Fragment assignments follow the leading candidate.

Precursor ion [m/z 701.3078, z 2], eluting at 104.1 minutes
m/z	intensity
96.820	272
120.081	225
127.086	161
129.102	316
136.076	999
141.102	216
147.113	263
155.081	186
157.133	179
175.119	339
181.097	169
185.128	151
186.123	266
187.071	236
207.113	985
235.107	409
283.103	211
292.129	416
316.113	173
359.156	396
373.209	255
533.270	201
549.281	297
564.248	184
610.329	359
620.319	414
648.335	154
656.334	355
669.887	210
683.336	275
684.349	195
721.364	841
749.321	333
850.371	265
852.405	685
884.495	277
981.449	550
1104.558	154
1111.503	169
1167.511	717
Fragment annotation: 175.119 = y(1), 549.281 = y(4), 620.319 = y(5), 721.364 = y(6), 852.405 = y(7), 981.449 = y(8), 1167.511 = y(10), 235.107 = b(2), 292.129 = b(3), 207.113 = a(2), 187.071 = GE internal, 316.113 = GEE internal, 136.076 = imm Y
Assignment: AYGEEMTATC[Carbamidomethyl]LR, 99%
Formula: C57H92N16O21S2; Explained intensity: 52%; Bonds covered: 8 of 11; Neutral mass: 1400.601 Da; Termini: one end was not made by the enzyme; Residues whose order the peaks leave open: A1-Y2, T9-L11

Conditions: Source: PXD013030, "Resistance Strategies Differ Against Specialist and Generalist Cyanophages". Experimental condition: organism: Synechococcus; treatment: uninfected. Proteins were digested with trypsin. Spectra were recorded on Q Exactive using HCD fragmentation.